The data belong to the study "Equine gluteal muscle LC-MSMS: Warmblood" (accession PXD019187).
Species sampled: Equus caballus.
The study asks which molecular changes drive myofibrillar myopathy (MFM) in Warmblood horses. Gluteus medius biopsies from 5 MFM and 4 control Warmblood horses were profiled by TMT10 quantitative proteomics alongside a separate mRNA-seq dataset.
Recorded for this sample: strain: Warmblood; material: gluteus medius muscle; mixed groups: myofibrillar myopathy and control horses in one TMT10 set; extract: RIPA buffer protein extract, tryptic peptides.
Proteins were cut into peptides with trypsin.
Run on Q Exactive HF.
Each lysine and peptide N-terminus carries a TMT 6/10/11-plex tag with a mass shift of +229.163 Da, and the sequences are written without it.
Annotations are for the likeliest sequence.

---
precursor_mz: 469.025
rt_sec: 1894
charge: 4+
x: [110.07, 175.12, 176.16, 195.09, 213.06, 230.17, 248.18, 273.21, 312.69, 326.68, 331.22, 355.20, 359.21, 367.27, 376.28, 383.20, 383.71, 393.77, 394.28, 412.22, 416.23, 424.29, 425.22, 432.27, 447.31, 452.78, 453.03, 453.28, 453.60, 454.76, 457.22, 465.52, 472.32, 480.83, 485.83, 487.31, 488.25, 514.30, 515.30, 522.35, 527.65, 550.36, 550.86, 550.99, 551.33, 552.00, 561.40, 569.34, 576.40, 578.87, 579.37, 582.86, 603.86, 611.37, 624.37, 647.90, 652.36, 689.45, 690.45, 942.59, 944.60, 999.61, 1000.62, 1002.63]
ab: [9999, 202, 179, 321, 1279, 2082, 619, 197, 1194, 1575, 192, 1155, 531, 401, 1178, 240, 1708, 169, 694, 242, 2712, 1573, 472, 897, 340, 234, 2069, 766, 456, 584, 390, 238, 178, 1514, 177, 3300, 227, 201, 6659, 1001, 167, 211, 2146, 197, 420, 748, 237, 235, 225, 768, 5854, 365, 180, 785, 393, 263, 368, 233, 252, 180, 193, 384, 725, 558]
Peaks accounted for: 376.28: y1, 367.27: y2++, 424.29: y3++, 480.83: y4++, 582.86: y6++, 611.37: y7++, 453.60: y8+++, 359.21: b1, 416.23: b2, 515.30: b3, 652.36: b4, 326.68: b4++, 355.20: b5++, 383.71: b6++, 457.22: b7++, 472.32: y4-NH3++, 550.86: y6-CH4SO++, 579.37: y7-CH4SO++, 331.22: a1, 487.31: a3, 624.37: a4, 453.03: precursor-CH4SO++++, 195.09: int HG, 110.07: H immonium, 230.17: cleaved tag, 453.28: precursor-CH4SO++++ isotope
Sequence: EGVHGGM[Oxidation]INKK
Conf.: 99%
PTMs: oxidation on M7
Calculated monoisotopic mass: 1872.0860 Da
Backbone bonds with an ion: 10 of 10